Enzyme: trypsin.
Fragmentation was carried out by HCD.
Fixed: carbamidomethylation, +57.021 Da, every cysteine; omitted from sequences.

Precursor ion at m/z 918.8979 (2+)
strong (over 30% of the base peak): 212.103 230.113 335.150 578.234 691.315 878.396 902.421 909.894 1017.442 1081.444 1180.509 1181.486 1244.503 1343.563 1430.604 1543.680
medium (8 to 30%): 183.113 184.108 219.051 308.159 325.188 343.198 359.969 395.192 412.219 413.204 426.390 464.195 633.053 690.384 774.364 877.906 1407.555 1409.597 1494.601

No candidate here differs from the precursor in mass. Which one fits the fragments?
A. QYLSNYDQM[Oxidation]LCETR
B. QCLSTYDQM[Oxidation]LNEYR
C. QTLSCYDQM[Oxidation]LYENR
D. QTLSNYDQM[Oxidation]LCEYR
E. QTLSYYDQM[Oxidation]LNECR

E.

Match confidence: 0.99
Marked peaks: y2 = 335.150, y3 = 464.195, y4 = 578.234, y5 = 691.315, y8 = 1081.444, y9 = 1244.503, y10 = 1407.555, y11 = 1494.601, b2 = 230.113, b3 = 343.198, y7-CH4SO = 902.421, y8-CH4SO = 1017.442, y9-CH4SO = 1180.509, y10-CH4SO = 1343.563, y11-CH4SO = 1430.604, y12-CH4SO = 1543.680, b2-H2O = 212.103, b3-H2O = 325.188, b4-H2O = 412.219, b4-NH3 = 413.204, parent-H2O++ = 909.894